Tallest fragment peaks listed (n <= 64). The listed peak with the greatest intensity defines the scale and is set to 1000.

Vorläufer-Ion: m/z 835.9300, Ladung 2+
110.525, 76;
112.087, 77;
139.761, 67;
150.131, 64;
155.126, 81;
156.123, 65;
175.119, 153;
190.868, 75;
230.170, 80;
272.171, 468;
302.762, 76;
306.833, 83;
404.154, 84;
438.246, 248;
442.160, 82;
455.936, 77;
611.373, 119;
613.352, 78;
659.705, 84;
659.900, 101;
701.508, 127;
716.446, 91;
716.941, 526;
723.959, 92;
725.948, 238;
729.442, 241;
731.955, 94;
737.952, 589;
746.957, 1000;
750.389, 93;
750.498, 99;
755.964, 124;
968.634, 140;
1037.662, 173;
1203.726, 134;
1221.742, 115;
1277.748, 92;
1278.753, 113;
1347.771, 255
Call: [+229.1629]-K[+229.1629]RPQS[+79.9663]PS[+79.9663]PR - high
Molecular formula: C60[13C]8H119N19[15N]2O23P2 | Monoisotopic mass: 1669.8472 Da | Precursor error: -1.0 ppm | Share of listed intensity explained: 20% | Backbone bonds with an ion: 3 of 8 | Species: Homo sapiens | Measured neutral mass: 1669.845 Da
Ions assigned:
110.525, 76 none;
112.087, 77 immonium R-NH3;
139.761, 67 none;
150.131, 64 none;
155.126, 81 none;
156.123, 65 none;
175.119, 153 y1;
190.868, 75 none;
230.170, 80 cleaved tag;
272.171, 468 y2;
302.762, 76 none;
306.833, 83 none;
404.154, 84 none;
438.246, 248 y4-H3PO4;
442.160, 82 none;
455.936, 77 none;
611.373, 119 none;
613.352, 78 none;
659.705, 84 none;
659.900, 101 none;
701.508, 127 none;
716.446, 91 none;
716.941, 526 none;
723.959, 92 none;
725.948, 238 none;
729.442, 241 none;
731.955, 94 none;
737.952, 589 none;
746.957, 1000 none;
750.389, 93 none;
750.498, 99 none;
755.964, 124 none;
968.634, 140 b4;
1037.662, 173 b5-H3PO4;
1203.726, 134 none;
1221.742, 115 none;
1277.748, 92 none;
1278.753, 113 none;
1347.771, 255 none

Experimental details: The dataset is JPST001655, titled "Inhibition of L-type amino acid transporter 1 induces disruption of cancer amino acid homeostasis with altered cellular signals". Species of origin: Homo sapiens. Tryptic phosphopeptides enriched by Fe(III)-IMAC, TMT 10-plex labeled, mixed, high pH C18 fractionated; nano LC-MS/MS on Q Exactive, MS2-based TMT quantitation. Recorded for this sample: material: biliary tract cancer cells; strain: KKU-100; time: 15 min; extract: Fe(III)-IMAC phosphopeptide enrichment. The sample was digested using trypsin. MS/MS acquired on Q Exactive.